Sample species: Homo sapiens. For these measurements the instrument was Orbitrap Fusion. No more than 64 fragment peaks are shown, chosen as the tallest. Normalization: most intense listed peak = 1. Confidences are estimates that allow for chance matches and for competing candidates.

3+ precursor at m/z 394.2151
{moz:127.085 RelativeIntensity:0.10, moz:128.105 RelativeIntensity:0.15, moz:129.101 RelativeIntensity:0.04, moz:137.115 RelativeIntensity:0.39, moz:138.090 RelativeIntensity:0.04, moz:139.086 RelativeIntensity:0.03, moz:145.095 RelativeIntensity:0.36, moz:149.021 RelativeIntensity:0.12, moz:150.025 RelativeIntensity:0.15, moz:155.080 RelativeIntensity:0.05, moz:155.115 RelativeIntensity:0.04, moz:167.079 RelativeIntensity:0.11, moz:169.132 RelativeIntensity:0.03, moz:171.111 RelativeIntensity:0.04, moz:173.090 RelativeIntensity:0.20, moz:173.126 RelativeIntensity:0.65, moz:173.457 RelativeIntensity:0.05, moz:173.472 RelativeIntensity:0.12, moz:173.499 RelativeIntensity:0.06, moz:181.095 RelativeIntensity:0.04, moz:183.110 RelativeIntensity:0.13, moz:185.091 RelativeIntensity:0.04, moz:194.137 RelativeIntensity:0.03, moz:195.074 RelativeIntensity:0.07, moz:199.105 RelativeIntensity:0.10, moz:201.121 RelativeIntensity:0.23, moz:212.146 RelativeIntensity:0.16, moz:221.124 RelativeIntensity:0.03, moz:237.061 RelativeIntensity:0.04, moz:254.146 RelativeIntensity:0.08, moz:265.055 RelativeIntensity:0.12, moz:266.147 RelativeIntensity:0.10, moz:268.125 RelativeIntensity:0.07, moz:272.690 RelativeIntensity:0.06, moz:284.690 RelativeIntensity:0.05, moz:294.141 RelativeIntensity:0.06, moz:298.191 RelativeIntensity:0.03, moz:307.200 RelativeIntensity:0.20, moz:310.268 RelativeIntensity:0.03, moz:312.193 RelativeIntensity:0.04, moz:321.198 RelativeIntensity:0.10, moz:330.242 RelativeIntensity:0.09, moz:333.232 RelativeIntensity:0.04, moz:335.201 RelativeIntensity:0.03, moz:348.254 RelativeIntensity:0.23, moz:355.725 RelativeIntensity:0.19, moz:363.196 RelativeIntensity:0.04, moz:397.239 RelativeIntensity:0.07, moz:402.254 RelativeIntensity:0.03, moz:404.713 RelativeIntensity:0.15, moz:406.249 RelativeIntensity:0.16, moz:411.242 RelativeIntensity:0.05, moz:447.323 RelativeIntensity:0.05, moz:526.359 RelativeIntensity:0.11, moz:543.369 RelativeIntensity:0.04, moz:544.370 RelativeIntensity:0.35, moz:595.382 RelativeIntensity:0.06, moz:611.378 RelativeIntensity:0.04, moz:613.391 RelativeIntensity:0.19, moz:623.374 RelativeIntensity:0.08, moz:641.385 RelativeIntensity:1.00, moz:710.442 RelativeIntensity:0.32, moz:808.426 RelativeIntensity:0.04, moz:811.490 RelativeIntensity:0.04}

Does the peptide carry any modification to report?
Yes. The peptide carries the following: phosphorylation on S6, a heavy SILAC label on K9 and a heavy SILAC label on K11.

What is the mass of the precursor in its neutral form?
Neutral mass = 3 × (m/z − 1.00728) = 1179.623 Da.

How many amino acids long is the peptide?
Residues: 11.

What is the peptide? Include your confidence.
ATVTPS[Phospho]PVK[Label:13C(6)15N(2)]GK[Label:13C(6)15N(2)] (secure, 99%)

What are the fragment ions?
137.115 is y1-H2O, 145.095 is a2, 544.370 is y5, 710.442 is y7-H3PO4, 348.254 is y3, 307.200 is y6-H3PO4++, 173.090 is b2, 613.391 is y6-H3PO4, 355.725 is y7-H3PO4++, 212.146 is y2, 406.249 is y8-H3PO4++, 404.713 is y7++, 330.242 is y3-H2O, 254.146 is b3-H2O, 272.690 is y5++, 447.323 is y4, 155.080 is b2-H2O, 811.490 is y8-H3PO4, 808.426 is y7, 333.232 is int(PVK[Label:13C(6)15N(2)]), 194.137 is y2-H2O

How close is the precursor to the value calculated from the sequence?
Taking 394.2151 as the calculated m/z, the error equals -0.1 ppm.

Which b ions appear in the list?
b2.

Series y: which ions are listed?
y2, y3, y4, y5 and y7.